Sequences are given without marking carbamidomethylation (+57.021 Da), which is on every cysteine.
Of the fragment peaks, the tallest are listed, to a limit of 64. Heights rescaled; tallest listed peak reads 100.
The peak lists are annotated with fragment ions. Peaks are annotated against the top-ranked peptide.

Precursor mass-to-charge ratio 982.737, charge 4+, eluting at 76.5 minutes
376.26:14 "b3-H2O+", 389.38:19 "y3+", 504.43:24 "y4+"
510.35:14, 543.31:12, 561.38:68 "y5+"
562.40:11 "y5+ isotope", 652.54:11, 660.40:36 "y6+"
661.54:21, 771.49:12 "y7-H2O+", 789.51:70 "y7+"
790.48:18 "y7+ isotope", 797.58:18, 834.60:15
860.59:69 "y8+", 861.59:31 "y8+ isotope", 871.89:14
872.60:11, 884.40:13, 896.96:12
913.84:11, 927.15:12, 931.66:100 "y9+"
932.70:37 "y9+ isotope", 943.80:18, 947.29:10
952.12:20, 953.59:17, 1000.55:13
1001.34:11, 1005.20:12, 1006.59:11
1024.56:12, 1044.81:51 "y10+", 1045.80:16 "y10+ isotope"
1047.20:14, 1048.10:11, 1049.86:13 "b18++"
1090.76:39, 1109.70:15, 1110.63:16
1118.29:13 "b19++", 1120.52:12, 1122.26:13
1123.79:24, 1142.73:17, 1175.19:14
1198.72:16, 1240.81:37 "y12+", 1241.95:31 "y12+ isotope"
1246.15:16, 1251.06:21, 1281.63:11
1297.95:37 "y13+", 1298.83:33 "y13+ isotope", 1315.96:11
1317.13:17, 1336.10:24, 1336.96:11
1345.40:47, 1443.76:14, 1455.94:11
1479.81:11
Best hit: EYTDASFSNQKERGPEEEHLGILGPVIAAEVGDTIR [90%]
Cleavages seen: 12 of 35
Order not shown by the fragments: E1-E18, L20-L23, P25-V26, T34-R36

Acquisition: The sample was prepared from Ovis aries. Sample conditions: strain: Ile-de-France; material: granulosa cells from preovulatory follicles; fraction: gel band 1. The proteins underwent trypsin digestion. Instrument | LTQ Orbitrap Velos. Fragment masses are of low resolution, good to about 0.5 m/z.